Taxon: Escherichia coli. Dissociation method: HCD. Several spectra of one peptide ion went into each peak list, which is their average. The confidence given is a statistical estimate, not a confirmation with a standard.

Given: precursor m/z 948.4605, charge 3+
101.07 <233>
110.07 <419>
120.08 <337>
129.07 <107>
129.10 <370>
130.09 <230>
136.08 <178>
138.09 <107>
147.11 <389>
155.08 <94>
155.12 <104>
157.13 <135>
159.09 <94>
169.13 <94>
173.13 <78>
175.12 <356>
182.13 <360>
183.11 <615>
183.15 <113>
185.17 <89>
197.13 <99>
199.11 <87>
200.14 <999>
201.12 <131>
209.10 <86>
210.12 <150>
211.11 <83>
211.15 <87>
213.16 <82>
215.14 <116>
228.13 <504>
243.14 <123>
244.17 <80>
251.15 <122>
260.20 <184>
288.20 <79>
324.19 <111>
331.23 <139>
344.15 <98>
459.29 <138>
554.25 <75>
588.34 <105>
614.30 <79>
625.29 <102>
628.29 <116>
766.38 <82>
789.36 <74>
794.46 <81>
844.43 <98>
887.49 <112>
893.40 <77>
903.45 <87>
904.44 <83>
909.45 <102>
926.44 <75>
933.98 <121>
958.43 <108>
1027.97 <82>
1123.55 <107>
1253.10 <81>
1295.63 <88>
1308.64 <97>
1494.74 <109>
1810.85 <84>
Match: QVIDDAAAHLSEVAQGDDVDAIEQAIK with a sodium ion in place of a proton (+21.982 Da); the site is not settled
Posterior probability: 90%
Fragment assignments:
101.07: a1
110.07: immonium H
129.10: y1-H2O
130.09: y1-NH3
147.11: y1
173.13: internal LS-CO
183.11: internal LS-H2O
185.17: internal VI-CO
200.14: a2
201.12: internal LS
209.10: internal AH
210.12: b2-H2O
211.11: b2-NH3
213.16: internal VI
215.14: internal IE-CO
228.13: b2
243.14: internal IE
251.15: internal HL
260.20: y2
324.19: b3-NH3
331.23: y3
344.15: internal IDD
459.29: y4
554.25: b5-NH3
588.34: y5
625.29: b6-NH3
766.38: b8-H2O
887.49: y8
903.45: b9-H2O
904.44: b9-NH3
1027.97: b20-NH3²⁺
1123.55: y10
1295.63: y12
1308.64: y25²⁺
1494.74: y14